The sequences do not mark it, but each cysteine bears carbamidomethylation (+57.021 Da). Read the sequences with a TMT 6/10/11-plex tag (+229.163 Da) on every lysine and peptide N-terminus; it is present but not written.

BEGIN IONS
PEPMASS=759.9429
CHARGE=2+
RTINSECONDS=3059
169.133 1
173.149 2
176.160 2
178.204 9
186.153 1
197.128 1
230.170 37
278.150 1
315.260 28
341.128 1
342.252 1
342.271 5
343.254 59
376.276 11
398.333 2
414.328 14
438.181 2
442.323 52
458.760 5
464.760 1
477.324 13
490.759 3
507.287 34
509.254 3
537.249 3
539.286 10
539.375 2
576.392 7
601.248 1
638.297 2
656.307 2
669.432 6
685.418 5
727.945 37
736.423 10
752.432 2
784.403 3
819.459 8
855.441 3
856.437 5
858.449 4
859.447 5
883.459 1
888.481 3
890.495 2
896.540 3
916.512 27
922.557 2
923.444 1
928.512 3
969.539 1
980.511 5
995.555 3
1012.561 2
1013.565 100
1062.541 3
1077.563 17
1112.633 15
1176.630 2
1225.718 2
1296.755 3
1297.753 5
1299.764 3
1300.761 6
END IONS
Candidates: {"IVPPM[Oxidation]CVTK": "99%"}
PTMs: oxidation on M5 | Chemical formula: C62[13C]8H121N13[15N]2O17S2 | Calculated monoisotopic mass: 1517.8715 Da | Error: -0.2 ppm | Bonds covered: 8 of 8 | Residues whose order the peaks leave open: none
Annotated peaks: 376.276 y(1), 477.324 y(2), 576.392 y(3), 736.423 y(4), 883.459 y(5), 980.511 y(6), 490.759 y(6)(2+), 1077.563 y(7), 539.286 y(7)(2+), 1176.630 y(8), 343.254 b(1), 442.323 b(2), 539.375 b(3), 819.459 y(5)-CH4SO, 916.512 y(6)-CH4SO, 458.760 y(6)-CH4SO(2+), 1013.565 y(7)-CH4SO, 507.287 y(7)-CH4SO(2+), 1112.633 y(8)-CH4SO, 315.260 a(1), 414.328 a(2), 727.945 parent-CH4SO(2+), 601.248 internal PPM[Oxidation]CV, 230.170 whole tag

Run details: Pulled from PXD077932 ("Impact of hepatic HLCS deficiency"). Sample organism: Mus musculus. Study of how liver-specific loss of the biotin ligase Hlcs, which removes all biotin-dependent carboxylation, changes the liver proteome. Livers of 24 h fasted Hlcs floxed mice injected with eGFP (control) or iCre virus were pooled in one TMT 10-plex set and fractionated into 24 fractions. Recorded for this sample: run type: fraction series; material: liver; genotype: Hlcs floxed; time: 24 h fasted; tmt mix: eGFP-injected control and iCre-injected Hlcs liver knockout; fraction: 11. The proteins had been digested by trypsin. Acquired on Orbitrap Fusion Lumos with HCD.